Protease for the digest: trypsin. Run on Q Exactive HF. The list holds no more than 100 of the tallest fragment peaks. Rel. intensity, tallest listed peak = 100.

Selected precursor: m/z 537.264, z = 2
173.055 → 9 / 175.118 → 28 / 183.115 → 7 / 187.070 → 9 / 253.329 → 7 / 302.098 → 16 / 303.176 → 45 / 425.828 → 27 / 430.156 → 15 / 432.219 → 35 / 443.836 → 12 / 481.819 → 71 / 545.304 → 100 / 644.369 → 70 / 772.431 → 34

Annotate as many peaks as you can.
y1: 175.118
y2: 303.176
y3: 432.219
y4: 545.304
y5: 644.369
y6: 772.431
b2: 173.055
b3: 302.098
b4: 430.156
internal GE: 187.070

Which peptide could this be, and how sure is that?
DGEQVLEQR (confidence 99%)

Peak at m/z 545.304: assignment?
The ion y4 gives the peak at m/z 545.304; it corresponds to the last 4 residues (LEQR), charge 1+.

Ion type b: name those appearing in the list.
b2, b3 and b4.

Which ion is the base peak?
The signal at m/z 545.304 is annotated y4: the last 4 residues (LEQR), charge 1+.